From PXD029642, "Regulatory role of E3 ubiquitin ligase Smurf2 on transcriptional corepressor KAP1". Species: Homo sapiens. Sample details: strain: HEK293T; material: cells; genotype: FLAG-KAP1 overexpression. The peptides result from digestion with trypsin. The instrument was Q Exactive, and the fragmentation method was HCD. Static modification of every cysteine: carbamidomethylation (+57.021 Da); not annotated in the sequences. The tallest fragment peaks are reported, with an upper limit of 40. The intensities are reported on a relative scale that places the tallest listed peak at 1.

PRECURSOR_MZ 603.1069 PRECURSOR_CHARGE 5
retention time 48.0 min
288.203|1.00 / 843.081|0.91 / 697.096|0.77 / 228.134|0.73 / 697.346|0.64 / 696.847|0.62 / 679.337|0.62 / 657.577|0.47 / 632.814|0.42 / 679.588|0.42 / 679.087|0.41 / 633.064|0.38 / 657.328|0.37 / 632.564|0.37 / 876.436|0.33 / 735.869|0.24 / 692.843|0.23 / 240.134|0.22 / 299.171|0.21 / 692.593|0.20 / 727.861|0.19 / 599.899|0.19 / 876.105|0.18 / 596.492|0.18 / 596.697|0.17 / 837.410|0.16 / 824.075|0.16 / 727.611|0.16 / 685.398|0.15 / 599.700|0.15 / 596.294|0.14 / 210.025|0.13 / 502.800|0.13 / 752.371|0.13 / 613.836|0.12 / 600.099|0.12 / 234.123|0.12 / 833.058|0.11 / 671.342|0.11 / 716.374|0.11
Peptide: NLASVGSQWKDQNIEDHFEKPGKDIR [0.90]
Modifications: none; Calculated mass: 3010.4897 Da; Error: +2.8 ppm; Matched intensity: 38%; Backbone bonds with an ion: 11 of 25; Protein: Zinc finger protein 669 (ZNF669, Q96BR6); Protein positions: 125-150; Organism: Homo sapiens; Measured neutral mass: 3010.498 Da; Order not fixed by the main ion series: N1-L2, S7-Q8, W9-I14, H17-K20, P21-D24, I25-R26
Peak identities:
b(2) 228.134
y(2) 288.203
b(3) 299.171
prec-NH3^5 599.700
prec-NH3^5 isotope 599.899
prec-NH3^5 2nd isotope 600.099
y(10)++ 613.836
y(11)++ 671.342
y(6) 685.398
y(12)++ 735.869
y(18)+++ 752.371
y(20)+++ 824.075
y(21)+++ 843.081
y(22)+++ 876.105
y(22)+++ isotope 876.436